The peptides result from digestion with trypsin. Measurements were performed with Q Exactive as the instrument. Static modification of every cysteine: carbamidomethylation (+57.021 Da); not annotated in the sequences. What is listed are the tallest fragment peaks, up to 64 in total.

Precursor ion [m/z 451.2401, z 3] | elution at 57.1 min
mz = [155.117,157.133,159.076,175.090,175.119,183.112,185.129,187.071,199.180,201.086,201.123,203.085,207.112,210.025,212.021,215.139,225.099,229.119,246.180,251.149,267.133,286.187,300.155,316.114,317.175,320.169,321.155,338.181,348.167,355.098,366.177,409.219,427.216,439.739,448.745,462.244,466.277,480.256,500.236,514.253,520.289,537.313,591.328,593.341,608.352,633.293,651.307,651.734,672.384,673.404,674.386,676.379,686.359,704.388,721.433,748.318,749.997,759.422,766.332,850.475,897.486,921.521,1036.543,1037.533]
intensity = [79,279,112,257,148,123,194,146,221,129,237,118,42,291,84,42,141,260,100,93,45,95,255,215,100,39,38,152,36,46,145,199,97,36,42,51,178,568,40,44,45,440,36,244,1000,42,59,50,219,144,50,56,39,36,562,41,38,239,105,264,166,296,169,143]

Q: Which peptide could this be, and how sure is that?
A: MALDAEIAAYRK
ID confidence: secure

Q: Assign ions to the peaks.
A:
466.277,y3
537.313,y4
608.352,y5
721.433,y6
850.475,y7
921.521,y8
1036.543,y9
203.085,b2
286.187,y2-17
520.289,y4-17
591.328,y5-17
175.090,a2
300.155,internal-ALD
316.114,internal-DAE
462.244,internal-AAYR

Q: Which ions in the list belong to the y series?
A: y3, y4, y5, y6, y7, y8 and y9.